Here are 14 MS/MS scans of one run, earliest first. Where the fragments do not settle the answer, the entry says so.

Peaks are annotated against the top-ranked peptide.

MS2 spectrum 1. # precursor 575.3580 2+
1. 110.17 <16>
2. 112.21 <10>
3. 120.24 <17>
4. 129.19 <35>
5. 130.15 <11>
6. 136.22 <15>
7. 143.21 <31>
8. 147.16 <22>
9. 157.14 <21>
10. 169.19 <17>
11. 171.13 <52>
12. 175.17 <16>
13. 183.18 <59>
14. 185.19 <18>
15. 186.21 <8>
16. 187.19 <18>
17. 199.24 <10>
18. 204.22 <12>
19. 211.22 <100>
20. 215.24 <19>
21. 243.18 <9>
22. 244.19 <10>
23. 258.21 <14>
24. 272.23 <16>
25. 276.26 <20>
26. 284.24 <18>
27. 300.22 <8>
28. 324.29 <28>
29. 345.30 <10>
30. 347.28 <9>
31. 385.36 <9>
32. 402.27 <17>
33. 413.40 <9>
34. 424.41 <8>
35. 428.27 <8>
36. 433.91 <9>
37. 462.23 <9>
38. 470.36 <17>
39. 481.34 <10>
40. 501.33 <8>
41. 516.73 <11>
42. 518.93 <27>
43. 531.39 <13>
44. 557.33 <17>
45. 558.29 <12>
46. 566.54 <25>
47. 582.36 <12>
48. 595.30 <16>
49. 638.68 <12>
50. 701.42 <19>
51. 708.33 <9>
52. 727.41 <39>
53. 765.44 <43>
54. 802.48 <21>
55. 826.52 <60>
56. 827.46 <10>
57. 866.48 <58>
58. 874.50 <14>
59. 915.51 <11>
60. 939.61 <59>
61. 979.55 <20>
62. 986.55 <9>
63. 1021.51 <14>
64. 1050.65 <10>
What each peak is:
147.16 → y1
204.22 → y2
727.41 → y7
826.52 → y8
939.61 → y9
470.36 → y9++
211.22 → b2
324.29 → b3
129.19 → y1-H2O
986.55 → b10-NH3
112.21 → a1
183.18 → a2
566.54 → precursor-H2O++
827.46 → y8 iso1
Potential peptides:
1) (+26.02)-LAIVGRPNVGK | leaning
2) (+26.02)-IAIVGRPNVGK | doubtful
The sequence fits with Ile and with Leu.

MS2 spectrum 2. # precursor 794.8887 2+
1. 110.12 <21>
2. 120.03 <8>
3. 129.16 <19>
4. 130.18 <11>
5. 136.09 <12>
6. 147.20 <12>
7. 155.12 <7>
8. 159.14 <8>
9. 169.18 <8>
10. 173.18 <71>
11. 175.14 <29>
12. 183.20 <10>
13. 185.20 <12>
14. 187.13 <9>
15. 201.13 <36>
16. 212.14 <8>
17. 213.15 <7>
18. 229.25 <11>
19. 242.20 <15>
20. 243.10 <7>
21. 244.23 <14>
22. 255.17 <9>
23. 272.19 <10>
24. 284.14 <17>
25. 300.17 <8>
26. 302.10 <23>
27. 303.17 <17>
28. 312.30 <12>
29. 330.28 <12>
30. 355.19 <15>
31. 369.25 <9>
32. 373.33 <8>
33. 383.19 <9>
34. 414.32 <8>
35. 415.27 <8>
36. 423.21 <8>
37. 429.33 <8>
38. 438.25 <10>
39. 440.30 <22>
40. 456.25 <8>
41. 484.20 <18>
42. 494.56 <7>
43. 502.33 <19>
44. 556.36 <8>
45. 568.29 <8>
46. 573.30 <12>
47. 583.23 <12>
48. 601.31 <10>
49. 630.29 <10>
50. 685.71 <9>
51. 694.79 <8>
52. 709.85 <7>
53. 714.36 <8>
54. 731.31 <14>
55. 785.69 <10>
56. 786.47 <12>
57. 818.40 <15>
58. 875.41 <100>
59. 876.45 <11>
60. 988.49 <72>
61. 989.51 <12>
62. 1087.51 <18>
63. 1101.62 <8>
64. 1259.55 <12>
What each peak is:
175.14 → y1
303.17 → y3
440.30 → y4
568.29 → y5
731.31 → y6
818.40 → y7
875.41 → y8
438.25 → y8++
988.49 → y9
1087.51 → y10
1259.55 → y12
630.29 → y12++
694.79 → y13++
201.13 → b2
330.28 → b3
502.33 → b5
601.31 → b6
714.36 → b7
423.21 → y4-NH3
429.33 → y8-H2O++
183.20 → b2-H2O
369.25 → b4-H2O
484.20 → b5-H2O
583.23 → b6-H2O
173.18 → a2
302.10 → a3
573.30 → a6
110.12 → H immonium
136.09 → Y immonium
876.45 → y8 iso1
989.51 → y9 iso1
Potential peptides:
1) SIEGDVLGSYQHGAR | tentative
2) SLEGDVLGSYQHGAR | tentative
The sequence fits with Ile and with Leu.

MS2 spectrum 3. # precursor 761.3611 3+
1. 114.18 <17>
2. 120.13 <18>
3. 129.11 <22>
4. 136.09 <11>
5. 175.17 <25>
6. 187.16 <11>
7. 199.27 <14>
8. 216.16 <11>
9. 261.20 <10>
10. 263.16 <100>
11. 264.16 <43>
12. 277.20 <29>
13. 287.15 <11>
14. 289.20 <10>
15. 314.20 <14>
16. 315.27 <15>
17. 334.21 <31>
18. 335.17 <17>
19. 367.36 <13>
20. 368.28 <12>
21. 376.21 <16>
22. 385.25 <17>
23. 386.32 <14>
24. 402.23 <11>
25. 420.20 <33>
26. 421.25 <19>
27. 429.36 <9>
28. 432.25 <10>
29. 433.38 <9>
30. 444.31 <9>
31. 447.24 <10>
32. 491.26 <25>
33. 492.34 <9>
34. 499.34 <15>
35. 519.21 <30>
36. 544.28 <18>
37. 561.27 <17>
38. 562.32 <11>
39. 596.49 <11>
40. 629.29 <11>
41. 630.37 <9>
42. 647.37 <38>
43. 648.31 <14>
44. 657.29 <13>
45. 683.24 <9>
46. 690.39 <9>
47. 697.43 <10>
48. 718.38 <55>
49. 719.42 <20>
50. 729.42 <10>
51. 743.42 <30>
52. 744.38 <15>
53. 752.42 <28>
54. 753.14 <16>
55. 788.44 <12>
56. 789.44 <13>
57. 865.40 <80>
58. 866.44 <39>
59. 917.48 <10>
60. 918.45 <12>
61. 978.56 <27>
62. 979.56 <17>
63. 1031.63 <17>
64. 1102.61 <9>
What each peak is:
175.17 → y1
432.25 → y3
519.21 → y4
647.37 → y5
718.38 → y6
865.40 → y7
978.56 → y8
216.16 → b2
315.27 → b3
444.31 → b4
429.36 → b8++
743.42 → b7-NH3
499.34 → b10-H2O++
287.15 → y2-NH3 or a3
629.29 → b6-NH3 or y5-H2O
120.13 → F immonium
648.31 → y5 iso1
719.42 → y6 iso1
744.38 → b7-NH3 iso1
866.44 → y7 iso1
979.56 → y8 iso1
Potential peptides:
1) SKVEMANPASC(+57.02)QLFAQSQER at M+1 | confident
Molecular formula: C94H153N29O33S2
Stretches of unproven order: S1-K2, M5-P8, A9-Q12, Q18-E19

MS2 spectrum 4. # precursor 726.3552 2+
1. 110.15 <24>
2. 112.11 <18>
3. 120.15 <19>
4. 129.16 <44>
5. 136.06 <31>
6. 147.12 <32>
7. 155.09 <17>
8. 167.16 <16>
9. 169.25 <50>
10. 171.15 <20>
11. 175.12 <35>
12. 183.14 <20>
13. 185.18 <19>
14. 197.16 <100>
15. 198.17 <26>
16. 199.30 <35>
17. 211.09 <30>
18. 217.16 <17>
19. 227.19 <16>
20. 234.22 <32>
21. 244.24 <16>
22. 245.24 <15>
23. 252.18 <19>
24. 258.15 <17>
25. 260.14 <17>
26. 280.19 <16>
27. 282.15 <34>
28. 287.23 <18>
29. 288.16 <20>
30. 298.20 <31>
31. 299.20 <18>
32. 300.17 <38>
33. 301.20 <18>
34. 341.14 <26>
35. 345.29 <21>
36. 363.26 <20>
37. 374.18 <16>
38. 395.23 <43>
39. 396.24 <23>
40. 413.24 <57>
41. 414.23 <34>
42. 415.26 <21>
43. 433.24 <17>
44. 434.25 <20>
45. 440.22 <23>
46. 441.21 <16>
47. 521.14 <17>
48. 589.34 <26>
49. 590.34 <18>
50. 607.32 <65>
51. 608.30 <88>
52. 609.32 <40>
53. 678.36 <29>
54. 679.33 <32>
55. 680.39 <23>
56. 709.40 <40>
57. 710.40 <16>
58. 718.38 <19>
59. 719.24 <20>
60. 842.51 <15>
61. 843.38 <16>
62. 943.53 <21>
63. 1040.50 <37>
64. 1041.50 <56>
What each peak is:
147.12 → y1
234.22 → y2
363.26 → y3
607.32 → y5
678.36 → y6
197.16 → b2
298.20 → b3
413.24 → b4
129.16 → y1-H2O
217.16 → y2-NH3
589.34 → y5-H2O
280.19 → b3-H2O
395.23 → b4-H2O
112.11 → a1
169.25 → a2
120.15 → F immonium
136.06 → Y immonium
Potential peptides:
1) (+26.02)-IGTDPTYAPFESK | fairly confident
Mass error: -1.5 ppm
Stretches of unproven order: I1-G2, P5-Y7, P9-F10

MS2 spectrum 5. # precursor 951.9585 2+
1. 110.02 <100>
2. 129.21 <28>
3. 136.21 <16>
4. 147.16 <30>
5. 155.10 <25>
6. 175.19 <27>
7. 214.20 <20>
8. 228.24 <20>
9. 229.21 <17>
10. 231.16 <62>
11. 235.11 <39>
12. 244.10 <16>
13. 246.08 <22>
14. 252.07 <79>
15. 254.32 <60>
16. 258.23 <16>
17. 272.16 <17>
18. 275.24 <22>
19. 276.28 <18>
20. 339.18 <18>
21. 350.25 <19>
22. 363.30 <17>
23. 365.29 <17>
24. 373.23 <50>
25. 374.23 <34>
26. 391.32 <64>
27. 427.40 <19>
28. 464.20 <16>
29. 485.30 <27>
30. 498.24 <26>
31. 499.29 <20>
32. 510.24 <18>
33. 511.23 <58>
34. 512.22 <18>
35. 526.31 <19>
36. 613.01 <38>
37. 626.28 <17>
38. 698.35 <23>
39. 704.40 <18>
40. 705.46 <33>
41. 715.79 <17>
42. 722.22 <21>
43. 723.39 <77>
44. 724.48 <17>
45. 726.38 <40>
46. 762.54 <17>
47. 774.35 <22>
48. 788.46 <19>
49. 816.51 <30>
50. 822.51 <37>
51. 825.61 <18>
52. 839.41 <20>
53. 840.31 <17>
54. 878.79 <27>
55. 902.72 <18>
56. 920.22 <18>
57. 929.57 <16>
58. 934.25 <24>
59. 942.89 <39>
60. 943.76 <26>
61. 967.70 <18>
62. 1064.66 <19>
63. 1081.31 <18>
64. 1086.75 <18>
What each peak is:
147.16 → y1
511.23 → y4
626.28 → y5
723.39 → y6
822.51 → y7
1064.66 → y9
252.07 → b2
498.24 → b4
613.01 → b5
726.38 → b6
839.41 → b7
1081.31 → b9
129.21 → y1-H2O
705.46 → y6-H2O
235.11 → b2-NH3
365.29 → b3-H2O
698.35 → a6
942.89 → precursor-H2O++
512.22 → y4 iso1
724.48 → y6 iso1
Potential peptides:
1) HNMDDILQNVPN(+0.98)HNIK | fairly confident
Molecular formula: C80H127N25O27S
Mass error: -1.5 ppm
Stretches of unproven order: H1-N2, M3-D4, Q8-N9, H13-I15

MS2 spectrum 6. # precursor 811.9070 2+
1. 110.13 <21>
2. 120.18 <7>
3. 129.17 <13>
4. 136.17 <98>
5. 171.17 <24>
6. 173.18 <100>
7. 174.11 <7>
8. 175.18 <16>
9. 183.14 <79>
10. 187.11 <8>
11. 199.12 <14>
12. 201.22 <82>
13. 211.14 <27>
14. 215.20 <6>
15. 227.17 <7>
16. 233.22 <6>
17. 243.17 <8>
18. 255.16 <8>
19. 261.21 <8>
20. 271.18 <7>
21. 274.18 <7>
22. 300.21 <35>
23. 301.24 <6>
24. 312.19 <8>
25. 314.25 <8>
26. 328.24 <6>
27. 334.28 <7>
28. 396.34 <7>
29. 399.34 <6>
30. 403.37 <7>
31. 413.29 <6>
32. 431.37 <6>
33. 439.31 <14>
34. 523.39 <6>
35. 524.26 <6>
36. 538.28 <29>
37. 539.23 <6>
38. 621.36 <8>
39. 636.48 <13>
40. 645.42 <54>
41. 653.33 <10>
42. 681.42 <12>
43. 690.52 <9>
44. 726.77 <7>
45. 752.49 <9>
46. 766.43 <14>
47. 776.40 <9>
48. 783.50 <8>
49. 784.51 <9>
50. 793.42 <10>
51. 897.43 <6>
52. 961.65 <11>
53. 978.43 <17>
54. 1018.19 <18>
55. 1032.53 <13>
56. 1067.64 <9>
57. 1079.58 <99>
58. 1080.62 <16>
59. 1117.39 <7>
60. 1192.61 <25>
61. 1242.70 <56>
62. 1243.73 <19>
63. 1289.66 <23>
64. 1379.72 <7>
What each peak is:
175.18 → y1
439.31 → y3
538.28 → y4
653.33 → y5
766.43 → y6
1079.58 → y9
1192.61 → y10
1289.66 → y11
645.42 → y11++
171.17 → b2
334.28 → b3
431.37 → b4
978.43 → y8-H2O
413.29 → b4-H2O
1067.64 → b10-H2O
403.37 → a4
636.48 → y11-H2O++ or y5-NH3
136.17 → Y immonium
539.23 → y4 iso1
1080.62 → y9 iso1
Potential peptides:
1) LGYPIT(-18.01)DDLDVYTR | doubtful
2) LGYPITD(-18.01)DLDVYTR | doubtful
3) LGYPITDD(-18.01)LDVYTR | doubtful
These differ only in where the modification sits.

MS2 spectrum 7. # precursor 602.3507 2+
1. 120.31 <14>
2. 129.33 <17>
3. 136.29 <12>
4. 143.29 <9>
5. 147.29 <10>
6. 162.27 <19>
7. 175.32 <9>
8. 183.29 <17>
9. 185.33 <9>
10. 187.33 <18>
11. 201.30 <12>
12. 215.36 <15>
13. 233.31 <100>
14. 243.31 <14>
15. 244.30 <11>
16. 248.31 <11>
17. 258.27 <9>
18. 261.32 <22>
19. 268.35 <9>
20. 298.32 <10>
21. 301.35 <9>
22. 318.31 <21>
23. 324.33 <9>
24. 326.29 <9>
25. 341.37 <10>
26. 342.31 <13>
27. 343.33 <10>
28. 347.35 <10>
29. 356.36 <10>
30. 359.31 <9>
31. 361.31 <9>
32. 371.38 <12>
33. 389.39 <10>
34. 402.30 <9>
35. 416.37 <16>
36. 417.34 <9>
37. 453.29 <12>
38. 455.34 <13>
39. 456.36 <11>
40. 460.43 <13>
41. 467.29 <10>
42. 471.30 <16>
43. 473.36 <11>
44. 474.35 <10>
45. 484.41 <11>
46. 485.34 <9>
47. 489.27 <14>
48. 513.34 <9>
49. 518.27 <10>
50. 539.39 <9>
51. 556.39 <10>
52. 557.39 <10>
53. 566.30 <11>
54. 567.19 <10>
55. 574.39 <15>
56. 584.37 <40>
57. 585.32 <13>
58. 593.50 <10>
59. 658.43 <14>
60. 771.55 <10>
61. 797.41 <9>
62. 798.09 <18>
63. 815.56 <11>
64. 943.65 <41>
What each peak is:
147.29 → y1
248.31 → y2
347.35 → y3
460.43 → y4
815.56 → y7
943.65 → y9
261.32 → b2
318.31 → b3
389.39 → b4
518.27 → b5
243.31 → b2-H2O
371.38 → b4-H2O
233.31 → a2
361.31 → a4
593.50 → precursor-H2O++
136.29 → Y immonium
Potential peptides:
1) (+26.02)-AYGAELILVTK | tentative
2) (+26.02)-AYGAELLLVTK | tentative
The sequence fits with Ile and with Leu.

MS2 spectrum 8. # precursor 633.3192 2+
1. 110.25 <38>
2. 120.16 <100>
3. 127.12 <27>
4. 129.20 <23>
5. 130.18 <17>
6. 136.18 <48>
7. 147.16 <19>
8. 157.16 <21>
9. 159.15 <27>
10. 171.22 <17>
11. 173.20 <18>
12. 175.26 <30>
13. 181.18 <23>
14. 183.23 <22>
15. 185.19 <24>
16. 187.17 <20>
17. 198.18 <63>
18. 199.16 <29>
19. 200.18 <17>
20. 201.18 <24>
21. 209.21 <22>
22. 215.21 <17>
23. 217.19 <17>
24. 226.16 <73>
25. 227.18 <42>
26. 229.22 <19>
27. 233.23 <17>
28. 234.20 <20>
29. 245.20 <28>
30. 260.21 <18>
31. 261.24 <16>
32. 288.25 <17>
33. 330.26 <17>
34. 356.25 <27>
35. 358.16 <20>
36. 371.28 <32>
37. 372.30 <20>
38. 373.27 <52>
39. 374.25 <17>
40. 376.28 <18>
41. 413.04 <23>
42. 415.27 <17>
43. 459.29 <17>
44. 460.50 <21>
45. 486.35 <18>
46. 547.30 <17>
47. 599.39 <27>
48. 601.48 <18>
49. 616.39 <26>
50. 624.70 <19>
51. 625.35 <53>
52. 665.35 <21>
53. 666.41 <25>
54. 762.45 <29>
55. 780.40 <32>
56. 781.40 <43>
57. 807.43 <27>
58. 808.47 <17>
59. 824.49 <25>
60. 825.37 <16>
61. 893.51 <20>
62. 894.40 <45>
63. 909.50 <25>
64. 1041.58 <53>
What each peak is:
147.16 → y1
234.20 → y2
371.28 → y3
665.35 → y5
780.40 → y6
893.51 → y7
226.16 → b2
373.27 → b3
486.35 → b4
601.48 → b5
129.20 → y1-H2O
217.19 → y2-NH3
762.45 → y6-H2O
209.21 → b2-NH3
356.25 → b3-NH3
127.12 → a1
198.18 → a2
624.70 → precursor-H2O++
110.25 → H immonium
120.16 → F immonium
374.25 → b3 iso1
Potential peptides:
1) (+26.02)-QAFLDFFHSK | fairly confident
Mass error: -0.2 ppm
Stretches of unproven order: Q1-A2

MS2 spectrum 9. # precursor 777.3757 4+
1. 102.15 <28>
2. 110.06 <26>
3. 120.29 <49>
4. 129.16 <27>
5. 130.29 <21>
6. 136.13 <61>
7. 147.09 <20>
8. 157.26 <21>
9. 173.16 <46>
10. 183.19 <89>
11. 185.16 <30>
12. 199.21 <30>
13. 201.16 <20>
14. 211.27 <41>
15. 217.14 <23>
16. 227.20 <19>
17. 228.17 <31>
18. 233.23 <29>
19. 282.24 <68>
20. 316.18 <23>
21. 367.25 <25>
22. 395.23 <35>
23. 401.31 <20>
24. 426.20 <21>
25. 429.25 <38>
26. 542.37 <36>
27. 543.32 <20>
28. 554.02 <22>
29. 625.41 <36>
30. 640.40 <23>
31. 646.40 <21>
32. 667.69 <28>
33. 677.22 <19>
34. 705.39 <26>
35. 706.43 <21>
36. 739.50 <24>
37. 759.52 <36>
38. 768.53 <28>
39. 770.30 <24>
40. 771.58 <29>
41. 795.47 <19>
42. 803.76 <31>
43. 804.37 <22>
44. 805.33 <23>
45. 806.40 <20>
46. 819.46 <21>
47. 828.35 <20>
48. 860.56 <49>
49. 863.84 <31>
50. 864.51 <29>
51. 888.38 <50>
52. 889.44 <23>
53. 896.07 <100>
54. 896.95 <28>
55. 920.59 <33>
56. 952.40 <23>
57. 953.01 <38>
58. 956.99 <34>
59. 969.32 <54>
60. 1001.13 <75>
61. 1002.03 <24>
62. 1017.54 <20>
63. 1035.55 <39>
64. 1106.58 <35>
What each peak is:
147.09 → y1
770.30 → y6
625.41 → y10++
739.50 → y12++
860.56 → y14++
896.07 → y15++
952.40 → y16++
1001.13 → y17++
316.18 → b3
429.25 → b4
542.37 → b5
705.39 → b6
819.46 → b8
1035.55 → b10
1106.58 → b11
129.16 → y1-H2O
201.16 → y2-NH3
227.20 → b2-H2O
1017.54 → b10-H2O
920.59 → b18-H2O++
217.14 → a2
110.06 → H immonium
120.29 → F immonium
136.13 → Y immonium
Potential peptides:
1) FPAIIYGGSEAPIAIELDHDQVM(+15.99)NM(+31.99)QAK | fairly confident
Molecular formula: C136H212N34O45S2
Mass error: -1.6 ppm
Stretches of unproven order: F1-A3, S9-E10, I15-E16, L17-D18, H19-V22, M23-A27

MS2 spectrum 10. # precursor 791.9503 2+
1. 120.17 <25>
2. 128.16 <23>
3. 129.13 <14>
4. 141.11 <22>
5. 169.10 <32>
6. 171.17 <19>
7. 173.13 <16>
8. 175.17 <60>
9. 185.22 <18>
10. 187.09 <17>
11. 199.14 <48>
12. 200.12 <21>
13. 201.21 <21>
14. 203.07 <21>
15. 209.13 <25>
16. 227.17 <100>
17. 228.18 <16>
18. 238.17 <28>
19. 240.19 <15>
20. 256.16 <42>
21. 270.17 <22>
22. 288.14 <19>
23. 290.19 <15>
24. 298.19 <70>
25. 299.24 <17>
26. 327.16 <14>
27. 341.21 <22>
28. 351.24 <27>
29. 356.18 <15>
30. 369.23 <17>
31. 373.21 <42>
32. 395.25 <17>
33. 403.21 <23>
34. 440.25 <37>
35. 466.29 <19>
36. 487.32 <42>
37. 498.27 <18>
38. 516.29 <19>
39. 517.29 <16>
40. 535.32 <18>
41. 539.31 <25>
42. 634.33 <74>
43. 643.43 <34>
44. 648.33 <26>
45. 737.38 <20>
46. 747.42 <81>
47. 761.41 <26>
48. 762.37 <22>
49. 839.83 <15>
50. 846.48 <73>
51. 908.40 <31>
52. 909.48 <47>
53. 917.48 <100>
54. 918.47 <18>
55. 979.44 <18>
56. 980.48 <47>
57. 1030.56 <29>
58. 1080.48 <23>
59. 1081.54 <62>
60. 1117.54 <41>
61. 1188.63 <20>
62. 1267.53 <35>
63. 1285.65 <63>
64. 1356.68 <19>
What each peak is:
175.17 → y1
373.21 → y3
487.32 → y4
634.33 → y5
747.42 → y6
846.48 → y7
917.48 → y8
1030.56 → y9
516.29 → y9++
1117.54 → y10
1188.63 → y11
1285.65 → y12
643.43 → y12++
1356.68 → y13
227.17 → b2
298.19 → b3
395.25 → b4
466.29 → b5
737.38 → b8
356.18 → y3-NH3
209.13 → b2-H2O
535.32 → b6-H2O
648.33 → b7-H2O
128.16 → a1
199.14 → a2
270.17 → a3
120.17 → F immonium
918.47 → y8 iso1
Potential peptides:
1) (+42.01)-IAAPASLAVLFNPTR | leaning

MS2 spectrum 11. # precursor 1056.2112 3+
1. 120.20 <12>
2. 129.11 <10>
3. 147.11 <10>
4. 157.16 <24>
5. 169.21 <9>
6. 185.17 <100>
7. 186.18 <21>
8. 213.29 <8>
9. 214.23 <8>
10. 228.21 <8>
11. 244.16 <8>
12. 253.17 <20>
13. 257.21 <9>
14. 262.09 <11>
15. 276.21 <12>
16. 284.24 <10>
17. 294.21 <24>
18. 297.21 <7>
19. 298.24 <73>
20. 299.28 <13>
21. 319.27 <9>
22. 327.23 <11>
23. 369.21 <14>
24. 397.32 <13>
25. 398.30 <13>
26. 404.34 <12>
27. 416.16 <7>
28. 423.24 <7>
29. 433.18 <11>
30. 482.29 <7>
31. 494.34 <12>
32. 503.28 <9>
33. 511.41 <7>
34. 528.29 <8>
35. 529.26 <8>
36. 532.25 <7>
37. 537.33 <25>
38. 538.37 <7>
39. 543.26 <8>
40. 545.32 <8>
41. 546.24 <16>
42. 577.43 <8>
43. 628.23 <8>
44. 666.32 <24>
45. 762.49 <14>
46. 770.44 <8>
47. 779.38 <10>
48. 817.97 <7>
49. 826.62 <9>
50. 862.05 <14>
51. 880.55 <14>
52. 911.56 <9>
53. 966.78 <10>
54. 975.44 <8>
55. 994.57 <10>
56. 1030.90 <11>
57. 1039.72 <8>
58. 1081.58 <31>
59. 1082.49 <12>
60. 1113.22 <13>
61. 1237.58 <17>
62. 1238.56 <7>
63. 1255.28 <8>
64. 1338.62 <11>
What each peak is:
147.11 → y1
294.21 → y2
423.24 → y3
537.33 → y4
666.32 → y5
779.38 → y6
880.55 → y7
1081.58 → y9
1237.58 → y11
1338.62 → y12
826.62 → y14++
862.05 → y15++
911.56 → y16++
975.44 → y17++
1039.72 → y18++
1113.22 → y19++
1255.28 → y22++
185.17 → b2
298.24 → b3
397.32 → b4
511.41 → b5
129.11 → y1-H2O
276.21 → y2-H2O
494.34 → b5-NH3
157.16 → a2
762.49 → y13++ or y6-NH3
120.20 → F immonium
538.37 → y4 iso1
1082.49 → y9 iso1
1238.56 → y11 iso1
Potential peptides:
1) IAIVNM(+15.99)GNLFQQVAQK(+57.02)TGVSNTLENEFK | leaning

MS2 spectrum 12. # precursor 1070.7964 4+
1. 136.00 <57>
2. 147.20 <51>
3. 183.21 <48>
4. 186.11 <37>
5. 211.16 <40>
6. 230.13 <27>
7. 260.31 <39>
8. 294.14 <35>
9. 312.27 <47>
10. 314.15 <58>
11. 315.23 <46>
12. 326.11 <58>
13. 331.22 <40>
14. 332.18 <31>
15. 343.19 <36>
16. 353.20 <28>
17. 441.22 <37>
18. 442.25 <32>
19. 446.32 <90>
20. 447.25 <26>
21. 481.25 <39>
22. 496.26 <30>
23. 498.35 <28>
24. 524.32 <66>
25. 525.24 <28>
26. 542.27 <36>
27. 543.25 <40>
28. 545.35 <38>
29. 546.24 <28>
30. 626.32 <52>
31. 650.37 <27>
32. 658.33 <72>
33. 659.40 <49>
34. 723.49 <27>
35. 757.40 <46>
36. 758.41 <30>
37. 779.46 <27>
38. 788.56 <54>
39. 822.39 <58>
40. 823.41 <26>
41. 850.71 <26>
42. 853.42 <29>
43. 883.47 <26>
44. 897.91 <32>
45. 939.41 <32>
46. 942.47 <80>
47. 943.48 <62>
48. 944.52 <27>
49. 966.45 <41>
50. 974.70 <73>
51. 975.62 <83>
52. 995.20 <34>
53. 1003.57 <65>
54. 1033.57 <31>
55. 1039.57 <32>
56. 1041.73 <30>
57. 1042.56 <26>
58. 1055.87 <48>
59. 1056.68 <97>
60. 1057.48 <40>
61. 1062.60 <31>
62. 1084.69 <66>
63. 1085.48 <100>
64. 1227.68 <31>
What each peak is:
147.20 → y1
260.31 → y2
331.22 → y3
446.32 → y4
545.35 → y5
658.33 → y6
757.40 → y7
942.47 → y9
1055.87 → y10
1227.68 → y12
853.42 → b7
524.32 → b8++
974.70 → b17++
1084.69 → b19++
136.00 → Y immonium
447.25 → y4 iso1
943.48 → y9 iso1
Potential peptides:
1) RISEETHH(+57.02)ALTELSTNAGYPITETLSGSGDLGQVLVDAIK | doubtful
2) (+57.02)-RISEETHHALTELSTNAGYPITETLSGSGDLGQVLVDAIK | doubtful
3) RISE(+57.02)ETHHALTELSTNAGYPITETLSGSGDLGQVLVDAIK | doubtful
These differ only in where the modification sits.

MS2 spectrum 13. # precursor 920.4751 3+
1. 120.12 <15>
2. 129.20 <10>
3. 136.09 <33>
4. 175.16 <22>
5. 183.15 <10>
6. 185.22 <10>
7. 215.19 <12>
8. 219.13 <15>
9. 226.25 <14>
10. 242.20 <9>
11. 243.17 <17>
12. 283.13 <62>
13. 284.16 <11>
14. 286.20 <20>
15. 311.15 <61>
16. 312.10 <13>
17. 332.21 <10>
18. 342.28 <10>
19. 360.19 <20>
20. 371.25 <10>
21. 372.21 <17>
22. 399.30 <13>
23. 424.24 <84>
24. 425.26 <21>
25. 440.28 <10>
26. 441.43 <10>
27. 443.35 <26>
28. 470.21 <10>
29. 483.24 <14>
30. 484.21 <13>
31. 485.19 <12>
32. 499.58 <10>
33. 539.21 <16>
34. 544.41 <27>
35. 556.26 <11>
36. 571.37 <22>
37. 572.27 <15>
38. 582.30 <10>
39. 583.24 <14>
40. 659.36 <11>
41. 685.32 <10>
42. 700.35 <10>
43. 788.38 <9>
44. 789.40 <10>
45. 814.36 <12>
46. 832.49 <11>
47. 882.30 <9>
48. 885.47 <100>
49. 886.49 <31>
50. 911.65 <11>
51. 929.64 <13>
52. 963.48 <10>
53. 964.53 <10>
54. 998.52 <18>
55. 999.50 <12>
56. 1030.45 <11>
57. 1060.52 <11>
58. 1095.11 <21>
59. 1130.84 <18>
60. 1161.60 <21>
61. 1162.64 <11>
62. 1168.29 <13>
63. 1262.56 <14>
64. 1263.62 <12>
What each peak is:
175.16 → y1
544.41 → y4
659.36 → y5
788.38 → y6
885.47 → y7
443.35 → y7++
998.52 → y8
1161.60 → y9
1030.45 → y17++
1168.29 → y19++
311.15 → b2
424.24 → b3
571.37 → b4
700.35 → b5
399.30 → y3-NH3
283.13 → a2
286.20 → y2-NH3 or b4++
120.12 → F immonium
136.09 → Y immonium
425.26 → b3 iso1
886.49 → y7 iso1
999.50 → y8 iso1
1162.64 → y9 iso1
Potential peptides:
1) M(+15.99)YLFESLNQLIQTYLPEDQIKR at M+1 | fairly confident
Molecular formula: C125H196N30O38S
Stretches of unproven order: M1-Y2, S6-T13, Q19-K21

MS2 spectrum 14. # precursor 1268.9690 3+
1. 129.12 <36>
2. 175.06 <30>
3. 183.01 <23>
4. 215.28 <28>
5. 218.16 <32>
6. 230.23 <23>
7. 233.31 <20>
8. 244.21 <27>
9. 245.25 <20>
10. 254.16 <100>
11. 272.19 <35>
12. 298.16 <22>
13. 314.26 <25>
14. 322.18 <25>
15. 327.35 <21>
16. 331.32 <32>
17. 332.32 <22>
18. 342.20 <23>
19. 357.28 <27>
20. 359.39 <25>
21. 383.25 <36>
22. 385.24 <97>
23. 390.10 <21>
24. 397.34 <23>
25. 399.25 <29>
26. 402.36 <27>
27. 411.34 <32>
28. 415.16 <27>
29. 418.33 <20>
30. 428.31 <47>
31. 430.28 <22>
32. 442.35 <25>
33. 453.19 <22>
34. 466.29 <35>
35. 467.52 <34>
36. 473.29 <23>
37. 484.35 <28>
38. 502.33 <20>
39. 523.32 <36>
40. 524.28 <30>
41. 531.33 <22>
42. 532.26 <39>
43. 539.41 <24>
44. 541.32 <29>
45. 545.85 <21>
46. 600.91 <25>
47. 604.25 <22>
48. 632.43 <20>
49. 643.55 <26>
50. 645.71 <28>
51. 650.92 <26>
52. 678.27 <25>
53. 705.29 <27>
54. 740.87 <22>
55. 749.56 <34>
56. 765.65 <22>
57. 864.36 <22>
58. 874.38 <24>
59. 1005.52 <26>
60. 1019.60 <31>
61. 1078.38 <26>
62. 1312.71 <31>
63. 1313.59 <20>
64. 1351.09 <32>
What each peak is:
218.16 → y2
331.32 → y3
402.36 → y4
531.33 → y5
749.56 → y7
864.36 → y8
1351.09 → y25++
272.19 → b3
385.24 → b4
484.35 → b5
541.32 → b6
129.12 → y1-H2O
314.26 → y3-NH3
254.16 → b3-H2O
466.29 → b5-H2O
523.32 → b6-H2O
244.21 → a3
357.28 → a4
Potential peptides:
1) GTLLVGLEGTYPPFSFQGEDGKLTGFEVDFAEALAK at M+1 | tentative
2) GTLLVGLEGTYPPFSFQ(+0.98)GEDGKLTGFEVDFAEALAK | tentative
Deamidation and a 13C precursor both add about 1 Da.

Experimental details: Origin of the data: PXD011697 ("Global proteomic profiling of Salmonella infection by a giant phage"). Sample details: organism: Salmonella enterica serovar Typhimurium; material: cells; medium: M9CA medium with glucose. The digest was prepared with trypsin. Acquired on Orbitrap Fusion Lumos. The fragment scans are low resolution (about ±0.5 m/z).